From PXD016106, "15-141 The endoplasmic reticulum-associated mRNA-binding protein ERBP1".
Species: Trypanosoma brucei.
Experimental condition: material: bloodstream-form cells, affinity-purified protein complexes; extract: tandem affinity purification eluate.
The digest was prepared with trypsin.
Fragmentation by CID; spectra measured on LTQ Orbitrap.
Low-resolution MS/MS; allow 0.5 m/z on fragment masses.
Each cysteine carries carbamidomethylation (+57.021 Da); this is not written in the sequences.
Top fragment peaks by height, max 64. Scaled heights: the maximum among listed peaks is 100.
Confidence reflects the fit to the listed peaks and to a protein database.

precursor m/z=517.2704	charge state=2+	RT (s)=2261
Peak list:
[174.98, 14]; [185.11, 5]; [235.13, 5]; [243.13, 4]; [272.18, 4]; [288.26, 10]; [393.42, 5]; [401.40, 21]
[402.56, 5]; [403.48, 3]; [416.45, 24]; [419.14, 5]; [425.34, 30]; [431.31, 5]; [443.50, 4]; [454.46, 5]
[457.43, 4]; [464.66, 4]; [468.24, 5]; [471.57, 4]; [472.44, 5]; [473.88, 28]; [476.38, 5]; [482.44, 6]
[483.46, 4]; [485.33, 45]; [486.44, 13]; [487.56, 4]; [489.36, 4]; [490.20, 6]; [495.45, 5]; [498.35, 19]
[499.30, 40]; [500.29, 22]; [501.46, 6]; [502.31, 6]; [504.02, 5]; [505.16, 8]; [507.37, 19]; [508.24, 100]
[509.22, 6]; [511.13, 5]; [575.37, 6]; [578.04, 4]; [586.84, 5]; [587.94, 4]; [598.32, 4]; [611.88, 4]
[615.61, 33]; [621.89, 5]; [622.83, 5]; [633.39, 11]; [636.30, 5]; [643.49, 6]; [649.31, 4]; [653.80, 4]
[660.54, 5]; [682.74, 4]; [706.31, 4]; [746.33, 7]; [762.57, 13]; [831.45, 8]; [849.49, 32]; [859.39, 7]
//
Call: SPSM(ox)VDILR (secure, 99%)
Modified residues: oxidation on M4; Monoisotopic mass: 1032.5274 Da; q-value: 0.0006; Protein's organism: Trypanosoma brucei; Order not shown by the fragments: V5-D6
Interpreted peaks: 174.98 is y1 | 185.11 is b2 | 272.18 is b3 | 288.26 is y2 | 401.40 is y3 | 402.56 is y3 M+1 | 416.45 is y7-18^2 | 419.14 is b4 | 425.34 is y7^2 | 473.88 is y8^2 | 498.35 is y4-18 | 499.30 is y4-17 | 508.24 is precursor-18^2 | 615.61 is y5 | 633.39 is b6 | 746.33 is b7 | 762.57 is y6 | 831.45 is y7-18 or a8 | 849.49 is y7 | 859.39 is b8